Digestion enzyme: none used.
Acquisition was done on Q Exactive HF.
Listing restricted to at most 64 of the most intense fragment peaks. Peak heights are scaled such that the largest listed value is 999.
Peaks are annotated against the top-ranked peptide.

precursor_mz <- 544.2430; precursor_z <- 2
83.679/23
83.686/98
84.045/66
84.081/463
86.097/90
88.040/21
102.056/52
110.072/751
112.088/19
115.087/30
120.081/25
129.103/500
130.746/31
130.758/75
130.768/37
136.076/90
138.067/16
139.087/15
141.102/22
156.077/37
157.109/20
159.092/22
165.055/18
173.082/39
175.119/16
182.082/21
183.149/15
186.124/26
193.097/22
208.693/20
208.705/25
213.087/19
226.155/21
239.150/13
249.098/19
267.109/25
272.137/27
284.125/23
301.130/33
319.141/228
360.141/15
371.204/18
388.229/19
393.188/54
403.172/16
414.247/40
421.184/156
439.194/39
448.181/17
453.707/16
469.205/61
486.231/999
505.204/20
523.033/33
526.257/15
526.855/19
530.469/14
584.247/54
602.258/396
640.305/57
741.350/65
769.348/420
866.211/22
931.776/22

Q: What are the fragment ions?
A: immonium E-H2O at 84.045, immonium D at 88.040, immonium E at 102.056, immonium H at 110.072, immonium R-NH3 at 112.088, immonium Y at 136.076, y1 at 182.082, internal DP at 213.087, internal EH-H2O at 249.098, internal EH at 267.109, b2 at 272.137, internal PGE at 284.125, y2-H2O at 301.130, y2 at 319.141, b3 at 371.204, internal PGEH at 421.184, y3 at 448.181, b8²⁺ at 453.707, b4-NH3 at 469.205, b4 at 486.231, y4 at 505.204, y5-H2O at 584.247, y5 at 602.258, b6 at 640.305, a7 at 741.350, b7 at 769.348

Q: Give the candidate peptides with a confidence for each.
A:
1) RDVDPGEHY [99%]

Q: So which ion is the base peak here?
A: The annotation at m/z 486.231 is b4, which stands for the first 4 residues (RDVD), charge 1+.

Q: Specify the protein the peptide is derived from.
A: Arginase-1 (ARG1, P05089), residues 180 to 188.

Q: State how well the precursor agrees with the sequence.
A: The error is -1.5 ppm, given a calculated m/z of 544.2438.